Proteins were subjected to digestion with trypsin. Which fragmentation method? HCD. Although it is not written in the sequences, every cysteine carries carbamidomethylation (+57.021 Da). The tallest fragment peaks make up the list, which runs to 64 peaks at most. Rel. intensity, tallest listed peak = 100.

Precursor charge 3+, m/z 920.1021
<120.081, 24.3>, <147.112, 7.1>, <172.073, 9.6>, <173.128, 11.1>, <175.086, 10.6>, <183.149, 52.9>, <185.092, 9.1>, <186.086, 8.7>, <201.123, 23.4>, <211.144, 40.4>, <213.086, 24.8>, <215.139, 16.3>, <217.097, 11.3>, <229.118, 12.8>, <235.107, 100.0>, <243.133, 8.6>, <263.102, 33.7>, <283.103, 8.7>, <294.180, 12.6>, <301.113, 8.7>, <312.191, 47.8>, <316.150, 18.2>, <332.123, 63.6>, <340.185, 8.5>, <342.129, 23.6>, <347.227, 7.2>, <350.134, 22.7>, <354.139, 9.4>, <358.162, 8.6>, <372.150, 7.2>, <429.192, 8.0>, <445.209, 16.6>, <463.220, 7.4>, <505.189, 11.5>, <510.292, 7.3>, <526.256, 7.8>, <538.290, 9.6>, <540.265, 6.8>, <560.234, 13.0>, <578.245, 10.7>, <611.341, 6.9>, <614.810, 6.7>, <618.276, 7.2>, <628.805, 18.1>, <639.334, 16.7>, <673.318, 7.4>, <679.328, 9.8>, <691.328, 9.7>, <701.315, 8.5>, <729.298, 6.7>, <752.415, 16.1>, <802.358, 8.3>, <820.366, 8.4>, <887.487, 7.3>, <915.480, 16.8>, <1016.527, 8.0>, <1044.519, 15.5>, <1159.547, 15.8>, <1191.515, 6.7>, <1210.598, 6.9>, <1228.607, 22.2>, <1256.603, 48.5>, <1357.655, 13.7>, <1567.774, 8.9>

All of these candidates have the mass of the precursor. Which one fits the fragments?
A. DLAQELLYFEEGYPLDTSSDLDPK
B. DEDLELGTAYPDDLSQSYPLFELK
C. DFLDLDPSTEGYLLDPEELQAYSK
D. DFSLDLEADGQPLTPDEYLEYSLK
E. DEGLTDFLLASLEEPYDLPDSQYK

Candidate D, DFSLDLEADGQPLTPDEYLEYSLK.

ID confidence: 99%
Matched peaks:
235.107	a2
332.123	b3-H2O
183.149	internal-PL-CO
1256.603	y10
312.191	internal-PLT
211.144	internal-PL
263.102	b2
213.086	internal-PD
120.081	imm F
342.129	internal-PDE
201.123	internal-SL
350.134	b3
316.150	internal-SLD
628.805	y10 2+
915.480	y7
639.334	y5
445.209	b4-H2O
215.139	internal-LT
752.415	y6
1159.547	y9
1044.519	y8
1357.655	y11
560.234	b5-H2O
229.118	internal-LD
294.180	internal-PLT-H2O
505.189	internal-PDEY
173.128	internal-SL-CO
578.245	b5
679.328	y11 2+
691.328	b6
185.092	internal-PD-CO
1567.774	y13
301.113	internal-DGQ
186.086	internal-GQ
358.162	internal-DLE
243.133	internal-LE
820.366	b7
802.358	b7-H2O
463.220	b4
673.318	b6-H2O
510.292	y4
372.150	internal-ADGQ
347.227	y3
618.276	internal-PDEYL
147.112	y1
1191.515	b11